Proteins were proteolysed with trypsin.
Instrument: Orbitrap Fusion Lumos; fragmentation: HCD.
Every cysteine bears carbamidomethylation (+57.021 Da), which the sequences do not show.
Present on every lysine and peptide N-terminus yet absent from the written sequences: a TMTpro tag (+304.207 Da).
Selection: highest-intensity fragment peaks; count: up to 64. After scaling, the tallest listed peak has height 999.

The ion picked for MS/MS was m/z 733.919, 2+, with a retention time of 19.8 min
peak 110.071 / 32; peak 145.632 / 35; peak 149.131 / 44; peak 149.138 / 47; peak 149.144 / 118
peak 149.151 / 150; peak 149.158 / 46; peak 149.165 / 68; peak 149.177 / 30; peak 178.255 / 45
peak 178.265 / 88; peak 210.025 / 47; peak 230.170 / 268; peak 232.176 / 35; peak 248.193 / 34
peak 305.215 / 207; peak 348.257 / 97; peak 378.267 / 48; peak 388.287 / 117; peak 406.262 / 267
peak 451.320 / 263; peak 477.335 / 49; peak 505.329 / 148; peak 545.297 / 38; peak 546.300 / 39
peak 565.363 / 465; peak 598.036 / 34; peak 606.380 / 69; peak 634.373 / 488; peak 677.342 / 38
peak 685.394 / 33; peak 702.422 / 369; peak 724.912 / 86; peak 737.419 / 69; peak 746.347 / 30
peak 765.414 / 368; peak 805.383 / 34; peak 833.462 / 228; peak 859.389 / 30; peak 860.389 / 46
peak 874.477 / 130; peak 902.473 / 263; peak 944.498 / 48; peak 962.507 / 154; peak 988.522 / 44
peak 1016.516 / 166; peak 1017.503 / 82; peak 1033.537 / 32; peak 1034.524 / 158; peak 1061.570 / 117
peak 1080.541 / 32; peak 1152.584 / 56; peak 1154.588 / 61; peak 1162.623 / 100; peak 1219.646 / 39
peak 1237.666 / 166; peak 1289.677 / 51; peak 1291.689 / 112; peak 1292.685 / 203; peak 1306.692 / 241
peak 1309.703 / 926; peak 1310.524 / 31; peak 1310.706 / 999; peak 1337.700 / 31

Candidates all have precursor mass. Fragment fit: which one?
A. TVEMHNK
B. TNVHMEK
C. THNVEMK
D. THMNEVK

Chosen: A (TVEMHNK).

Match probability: 99%
Fragment matches: immonium H at 110.07, whole tag at 305.22, a1 at 378.27, b1 at 406.26, y1 at 451.32, a2 at 477.34, b2 at 505.33, y2 at 565.36, a3 at 606.38, b3 at 634.37, y3-NH3 at 685.39, y3 at 702.42, precursor-H2O(2+) at 724.91, a4 at 737.42, b4 at 765.41, y4 at 833.46, a5 at 874.48, b5 at 902.47, y5-H2O at 944.50, y5 at 962.51, a6 at 988.52, b6 at 1016.52, y6 at 1061.57